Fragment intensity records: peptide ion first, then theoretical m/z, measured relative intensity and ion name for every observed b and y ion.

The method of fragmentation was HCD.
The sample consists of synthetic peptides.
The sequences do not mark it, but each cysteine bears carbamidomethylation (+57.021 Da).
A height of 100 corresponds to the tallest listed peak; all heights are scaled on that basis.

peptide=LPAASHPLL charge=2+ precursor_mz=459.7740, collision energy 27
132.1019 (1) y1
211.1441 (11) b2
245.1860 (1) y2
282.1812 (2) b3
289.1583 (1) b6^2
337.6847 (12) b7^2
342.2387 (12) y3
353.2183 (1) b4
354.7056 (1) y7^2
394.2267 (9) b8^2
403.2320 (100) y8^2
440.2504 (1) b5
479.2976 (1) y4
566.3297 (3) y5
577.3093 (8) b6
637.3668 (7) y6
674.3621 (1) b7
708.4039 (25) y7
787.4461 (1) b8
805.4567 (15) y8

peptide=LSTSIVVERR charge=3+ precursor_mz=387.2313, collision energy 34
175.1190 (100) y1
201.1234 (40) b2
329.7034 (13) y5^2
331.2201 (18) y2
386.2454 (17) y6^2
429.7614 (18) y7^2
480.2853 (55) y8^2
523.8013 (99) y9^2
559.3311 (15) y4
658.3995 (12) y5

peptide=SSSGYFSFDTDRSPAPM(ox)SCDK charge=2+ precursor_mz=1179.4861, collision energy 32
147.1128 (12) y1
262.1397 (18) y2
319.1248 (18) b4
422.1704 (28) y3
482.1881 (23) b5
509.2024 (54) y4
629.2566 (13) b6
656.2379 (8) y5
690.7977 (11) y12^2
716.2886 (12) b7
753.2906 (100) y6
821.8455 (6) y14^2
824.3277 (5) y7
863.3570 (4) b8
865.3615 (16) y15^2
921.3805 (26) y8
938.8956 (23) y16^2
978.3840 (13) b9
1008.4125 (16) y9
1020.4273 (9) y17^2
1048.9198 (16) b19^2
1048.9380 (16) y18^2
1092.4541 (16) y19^2
1106.4333 (8) b20^2
1135.9701 (8) y20^2
1164.5135 (28) y10
1194.4586 (7) b11
1279.5405 (7) y11
1350.5597 (18) b12
1380.5883 (25) y12
1495.6151 (17) y13
1605.6816 (91) b15
1642.6836 (7) y14
1702.7344 (4) b16
1729.7156 (17) y15
1849.7698 (6) b17
1876.7841 (7) y16